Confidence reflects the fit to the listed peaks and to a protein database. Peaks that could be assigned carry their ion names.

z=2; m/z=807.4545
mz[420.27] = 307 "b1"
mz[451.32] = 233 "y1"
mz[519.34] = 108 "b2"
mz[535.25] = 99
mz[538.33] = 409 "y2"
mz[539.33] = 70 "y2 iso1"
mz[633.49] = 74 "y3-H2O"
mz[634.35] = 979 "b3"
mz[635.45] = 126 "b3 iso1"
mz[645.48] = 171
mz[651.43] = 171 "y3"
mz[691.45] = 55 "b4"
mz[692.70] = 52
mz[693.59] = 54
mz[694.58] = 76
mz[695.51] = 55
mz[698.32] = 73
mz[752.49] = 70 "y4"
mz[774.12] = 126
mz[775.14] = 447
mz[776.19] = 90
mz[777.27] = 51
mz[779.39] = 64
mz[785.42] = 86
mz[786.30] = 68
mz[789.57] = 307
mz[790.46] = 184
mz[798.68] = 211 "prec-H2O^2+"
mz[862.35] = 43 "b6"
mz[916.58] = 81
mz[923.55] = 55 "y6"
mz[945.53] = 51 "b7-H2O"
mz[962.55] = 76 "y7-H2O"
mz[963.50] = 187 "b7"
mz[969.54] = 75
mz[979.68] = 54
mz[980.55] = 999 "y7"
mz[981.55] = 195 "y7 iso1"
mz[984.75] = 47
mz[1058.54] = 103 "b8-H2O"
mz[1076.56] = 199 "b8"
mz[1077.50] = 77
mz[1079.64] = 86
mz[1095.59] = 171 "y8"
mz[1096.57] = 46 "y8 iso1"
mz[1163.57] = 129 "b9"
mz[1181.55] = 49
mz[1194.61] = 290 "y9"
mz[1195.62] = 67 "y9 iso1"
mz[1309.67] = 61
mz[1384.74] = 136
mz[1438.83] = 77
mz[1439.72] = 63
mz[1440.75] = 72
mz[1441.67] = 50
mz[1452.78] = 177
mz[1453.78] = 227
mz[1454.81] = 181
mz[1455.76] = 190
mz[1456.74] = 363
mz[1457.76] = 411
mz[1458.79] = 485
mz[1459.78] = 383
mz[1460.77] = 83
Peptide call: (+304.21)-DVDGNGTISK(+304.21) [99%]
PTMs: a TMTpro tag on the N-terminus and a TMTpro tag on K10 | Formula: C56[13C]14H118N14[15N]4O24 | Mass error: +1.7 ppm | Intensity explained: 50% | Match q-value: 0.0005 | Protein: Recoverin (RCVRN, P35243) | Protein positions: 110-119 | Measured neutral mass: 1612.894 Da | Termini: one end was not made by the enzyme

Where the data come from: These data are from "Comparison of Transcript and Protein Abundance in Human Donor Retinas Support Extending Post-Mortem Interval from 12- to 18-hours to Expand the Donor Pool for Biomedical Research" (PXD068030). The sample material stems from Homo sapiens. Cleavage enzyme: trypsin. Instrument used: Orbitrap Eclipse. Fragmentation used: CID. The fragment scans are low resolution (about ±0.5 m/z).